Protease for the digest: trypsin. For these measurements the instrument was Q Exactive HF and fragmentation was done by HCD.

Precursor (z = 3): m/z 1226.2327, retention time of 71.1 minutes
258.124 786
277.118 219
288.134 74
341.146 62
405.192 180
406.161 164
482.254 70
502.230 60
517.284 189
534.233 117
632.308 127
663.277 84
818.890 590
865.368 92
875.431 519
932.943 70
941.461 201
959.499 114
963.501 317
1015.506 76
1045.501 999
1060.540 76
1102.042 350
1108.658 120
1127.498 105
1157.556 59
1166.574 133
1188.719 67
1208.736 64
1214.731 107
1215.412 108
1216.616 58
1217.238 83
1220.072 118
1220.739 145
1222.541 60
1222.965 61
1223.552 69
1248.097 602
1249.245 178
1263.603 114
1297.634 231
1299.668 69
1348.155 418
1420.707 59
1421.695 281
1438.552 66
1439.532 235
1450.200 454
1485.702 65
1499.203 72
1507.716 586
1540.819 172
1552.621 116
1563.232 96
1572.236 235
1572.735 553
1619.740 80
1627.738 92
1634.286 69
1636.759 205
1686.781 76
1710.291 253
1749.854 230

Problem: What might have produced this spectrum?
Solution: AWFEEN(+0.98)GFTVYELPQDLPFEGAGDALFDREGR
Estimated confidence: firm

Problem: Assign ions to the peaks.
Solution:
258.124 → b2+
277.118 → int. FE
341.146 → int. PQD
405.192 → b3+
406.161 → int. FEE
482.254 → y8++
502.230 → int. PFEGA
517.284 → y4+
534.233 → b4+
632.308 → y5+
663.277 → b5+
818.890 → y15++
875.431 → y16++
932.943 → y17++
963.501 → y8+
1045.501 → y19++
1102.042 → y20++
1157.556 → y21-H2O++
1166.574 → y21++
1248.097 → y22++
1263.603 → y12+
1297.634 → y23++
1348.155 → y24++
1421.695 → y25++
1450.200 → y26++
1499.203 → y27-NH3++
1507.716 → y27++
1563.232 → y28-H2O++
1572.236 → y28++
1572.735 → y28++ isotope
1619.740 → y15-NH3+
1627.738 → y29-H2O++
1636.759 → y15+
1710.291 → y30++
1749.854 → y16+

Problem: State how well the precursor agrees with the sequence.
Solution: Since the calculated m/z is 1226.2337, the error works out to -0.9 ppm.

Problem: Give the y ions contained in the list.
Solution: y4, y5, y8, y12, y15, y16, y17, y19, y20, y21, y22, y23, y24, y25, y26, y27, y28 and y30.

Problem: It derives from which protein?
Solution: Bifunctional arginine dihydrolase/ornithine cyclodeaminase ArgZ (argZ, P74535), residues 99 to 130.

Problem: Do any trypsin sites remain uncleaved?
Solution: The missed-cleavage count is 1, with no cut after R29.